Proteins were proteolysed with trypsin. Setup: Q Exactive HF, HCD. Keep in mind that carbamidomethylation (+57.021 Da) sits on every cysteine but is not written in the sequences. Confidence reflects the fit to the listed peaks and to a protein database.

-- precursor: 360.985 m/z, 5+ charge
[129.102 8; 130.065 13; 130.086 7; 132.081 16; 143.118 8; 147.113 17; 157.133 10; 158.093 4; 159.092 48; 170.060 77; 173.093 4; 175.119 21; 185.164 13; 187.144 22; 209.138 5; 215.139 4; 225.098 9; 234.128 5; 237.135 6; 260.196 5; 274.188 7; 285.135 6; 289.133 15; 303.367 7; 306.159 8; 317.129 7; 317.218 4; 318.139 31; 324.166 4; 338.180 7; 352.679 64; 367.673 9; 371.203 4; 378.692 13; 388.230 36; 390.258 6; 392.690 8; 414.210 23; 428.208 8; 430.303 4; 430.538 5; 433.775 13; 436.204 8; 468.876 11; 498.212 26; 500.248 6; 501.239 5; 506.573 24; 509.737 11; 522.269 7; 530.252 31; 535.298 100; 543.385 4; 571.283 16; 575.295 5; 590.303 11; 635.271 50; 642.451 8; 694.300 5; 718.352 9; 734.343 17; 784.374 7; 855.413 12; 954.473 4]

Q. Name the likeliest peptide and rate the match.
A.
  IVALDRDFHVHCYR, 0.99

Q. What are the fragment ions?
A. y1-NH3 at 158.093, y1 at 175.119, a2 at 185.164, y4^2 at 318.139, y2 at 338.180, y5^2 at 367.673, y9^3 at 430.538, y6^2 at 436.204, y10^3 at 468.876, y3 at 498.212, LDRD internal at 500.248, y11^3 at 506.573, y7^2 at 509.737, y12^3 at 530.252, y4 at 635.271, y10-NH3^2 at 694.300, y5 at 734.343

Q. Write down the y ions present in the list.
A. y1, y2, y3, y4, y5, y6, y7, y9, y10, y11 and y12.

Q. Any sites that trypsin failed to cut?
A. Cleavage did not occur after R6; the total is 1.

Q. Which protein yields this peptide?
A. Lipoma-preferred partner (LPP, Q93052), residues 555 to 568.